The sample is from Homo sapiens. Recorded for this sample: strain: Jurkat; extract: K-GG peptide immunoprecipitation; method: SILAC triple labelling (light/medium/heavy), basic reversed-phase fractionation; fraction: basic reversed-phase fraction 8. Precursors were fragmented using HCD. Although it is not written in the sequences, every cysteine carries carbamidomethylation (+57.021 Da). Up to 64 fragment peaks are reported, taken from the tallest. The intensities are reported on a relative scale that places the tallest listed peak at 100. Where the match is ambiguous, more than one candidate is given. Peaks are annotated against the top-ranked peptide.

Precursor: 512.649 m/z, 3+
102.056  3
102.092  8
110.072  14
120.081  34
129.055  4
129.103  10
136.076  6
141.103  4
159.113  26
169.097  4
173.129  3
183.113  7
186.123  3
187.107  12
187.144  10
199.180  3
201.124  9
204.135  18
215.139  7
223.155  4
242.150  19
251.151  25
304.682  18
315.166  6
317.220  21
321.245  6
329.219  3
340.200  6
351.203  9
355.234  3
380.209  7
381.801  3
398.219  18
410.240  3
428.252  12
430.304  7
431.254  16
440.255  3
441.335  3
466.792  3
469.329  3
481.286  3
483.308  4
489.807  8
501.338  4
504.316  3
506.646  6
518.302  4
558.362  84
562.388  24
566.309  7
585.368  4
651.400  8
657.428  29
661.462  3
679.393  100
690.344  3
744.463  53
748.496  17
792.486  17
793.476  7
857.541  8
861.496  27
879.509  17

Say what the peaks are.
b6: 679.393
y6: 558.362
y8: 744.463
imm. F: 120.081
y7: 657.428
b8-H2O: 861.496
y3^2: 159.113
b2: 251.151
y3: 317.220
int(GAI): 242.150
b5^2: 304.682
y2: 204.135
b3: 398.219
b8: 879.509
b8-H2O^2: 431.254
imm. H: 110.072
y2-NH3: 187.107
y1-H2O: 129.103
int(LS): 201.124
a6: 651.400
y9: 857.541
int(LS-H2O): 183.113
b3-H2O: 380.209
y4: 430.304
b6^2: 340.200
int(SVGA): 315.166
parent-H2O^3: 506.646
b10^2: 518.302
int(PA): 169.097
a2: 223.155
int(PA-CO): 141.103
y5: 501.338
y11-H2O^2: 504.316
int(GAII): 355.234
int(LS-CO): 173.129
b8^2: 440.255
y7^2: 329.219
y2-H2O: 186.123

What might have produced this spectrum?
HLFIPALSVGAIIGK [near certain, 99%]

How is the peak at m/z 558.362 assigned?
Peak at m/z 558.362, assigned y6: the last 6 residues (GAIIGK), charge 1+.

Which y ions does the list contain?
y2, y3, y4, y5, y6, y7, y8 and y9.

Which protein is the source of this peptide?
Insulin-like growth factor 2 mRNA-binding protein 3 (IGF2BP3, O00425), residues 409 to 423.

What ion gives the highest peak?
That peak, m/z 679.393, is b6: the first 6 residues (HLFIPA), charge 1+.